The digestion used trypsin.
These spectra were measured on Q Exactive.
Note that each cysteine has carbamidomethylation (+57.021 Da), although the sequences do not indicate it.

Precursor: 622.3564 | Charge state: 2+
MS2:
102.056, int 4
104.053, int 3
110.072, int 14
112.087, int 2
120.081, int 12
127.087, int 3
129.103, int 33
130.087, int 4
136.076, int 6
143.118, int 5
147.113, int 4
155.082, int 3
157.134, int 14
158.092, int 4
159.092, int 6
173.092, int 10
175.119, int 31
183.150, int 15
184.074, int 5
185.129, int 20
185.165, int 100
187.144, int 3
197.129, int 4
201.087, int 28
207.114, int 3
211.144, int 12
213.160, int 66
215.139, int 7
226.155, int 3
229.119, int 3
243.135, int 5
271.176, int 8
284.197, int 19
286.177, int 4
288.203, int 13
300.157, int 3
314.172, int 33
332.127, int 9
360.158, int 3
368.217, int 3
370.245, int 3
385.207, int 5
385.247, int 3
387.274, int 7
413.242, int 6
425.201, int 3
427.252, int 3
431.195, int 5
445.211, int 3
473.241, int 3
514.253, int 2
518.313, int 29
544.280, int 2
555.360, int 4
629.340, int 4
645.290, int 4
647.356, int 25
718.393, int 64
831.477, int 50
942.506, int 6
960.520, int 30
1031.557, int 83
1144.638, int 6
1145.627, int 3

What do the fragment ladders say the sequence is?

The precursor has m/z 622.3564 and charge 2+, which gives a neutral mass of 1242.698 Da.

y series, C-terminal end first, starting from the mass of water plus a proton (19.018):
y1 175.119: +156.101 = R
y2 288.203: +113.084 = L/I
y3 387.274: +99.071 = V
y4 518.313: +131.039 = M
y5 647.356: +129.043 = E
y6 718.393: +71.037 = A
y7 831.477: +113.084 = L/I
y8 960.520: +129.043 = E
y9 1031.557: +71.037 = A
y10 1144.638: +113.081 = L/I
MH+ - last y ion: 99.07 = V

The b-ion series, read from the N-terminus, with a start of 1.007 (one proton):
b2 213.160: +212.153 = possibly L/I + V
b3 284.197: +71.037 = A
b4 413.242: +129.045 = E

The matching peptide is VLAELAEMVLR; 1242.701 Da is its calculated mass. The masses do not tell L from I, so that choice is not read from the ladders.

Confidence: 0.99
Explained peaks:
| m/z | ion |
|---|---|
| 175.12 | y(1)+ |
| 288.20 | y(2)+ |
| 387.27 | y(3)+ |
| 518.31 | y(4)+ |
| 647.36 | y(5)+ |
| 718.39 | y(6)+ |
| 831.48 | y(7)+ |
| 960.52 | y(8)+ |
| 1031.56 | y(9)+ |
| 1144.64 | y(10)+ |
| 213.16 | b(2)+ |
| 284.20 | b(3)+ |
| 413.24 | b(4)+ |
| 158.09 | y(1)-NH3+ |
| 271.18 | y(2)-NH3+ |
| 370.25 | y(3)-NH3+ |
| 629.34 | y(5)-H2O+ |
| 942.51 | y(8)-H2O+ |
| 185.17 | a(2)+ |
| 385.25 | a(4)+ |
| 157.13 | internal LA-CO |
| 173.09 | internal AE-CO |
| 185.13 | internal LA |
| 201.09 | internal AE |
| 215.14 | internal EL-CO |
| 243.14 | internal EL |
| 314.17 | internal LAE |
| 332.13 | internal AEM |
| 360.16 | internal EMV |
| 385.21 | internal AELA |
| 431.20 | internal AEMV |
| 445.21 | internal LAEM |
| 473.24 | internal EMVL |
| 102.06 | immonium E |
| 104.05 | immonium M |
| 112.09 | immonium R-NH3 |